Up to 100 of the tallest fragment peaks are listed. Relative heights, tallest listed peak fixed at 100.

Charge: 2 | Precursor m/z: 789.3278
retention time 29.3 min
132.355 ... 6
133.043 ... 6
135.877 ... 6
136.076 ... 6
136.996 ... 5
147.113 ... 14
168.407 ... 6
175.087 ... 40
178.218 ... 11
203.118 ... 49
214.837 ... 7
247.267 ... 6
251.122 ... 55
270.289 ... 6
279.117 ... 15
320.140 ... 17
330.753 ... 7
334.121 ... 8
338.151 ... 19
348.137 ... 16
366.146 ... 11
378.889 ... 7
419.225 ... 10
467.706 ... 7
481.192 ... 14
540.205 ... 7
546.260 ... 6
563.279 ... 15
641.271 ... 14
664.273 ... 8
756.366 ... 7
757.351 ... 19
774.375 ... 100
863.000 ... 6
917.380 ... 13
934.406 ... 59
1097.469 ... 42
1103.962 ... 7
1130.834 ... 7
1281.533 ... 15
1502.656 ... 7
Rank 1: FM[Oxidation]WYC[Carbamidomethyl]PNGSNSAK, medium, 70% or FMW[Oxidation]YC[Carbamidomethyl]PNGSNSAK, very low, 30%
From protein: Hypothetical lipoprotein (Fjoh_3186, A5FF13)
Protein positions: 138-150
Protein's organism: Flavobacterium johnsoniae
Measured neutral mass: 1576.641 Da
Peak identities under the best match:
imm. C(cam) 133.043
imm. Y 136.076
y1 147.113
internal M[Oxidation]W 334.121
y4 419.225
y9 2+ 467.706
b3 481.192
y6 563.279
y8-H2O 756.366
y8-NH3 757.351
y8 774.375
y9-NH3 917.380
y9 934.406
y10 1097.469

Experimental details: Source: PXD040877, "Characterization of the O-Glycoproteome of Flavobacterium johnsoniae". The sample was obtained from Flavobacterium johnsoniae UW101. Conditions of this sample: strain: UW101; extract: SDS-PAGE gel bands, trypsin digest. Digestion was done with trypsin. Instrument used: Orbitrap Fusion Lumos.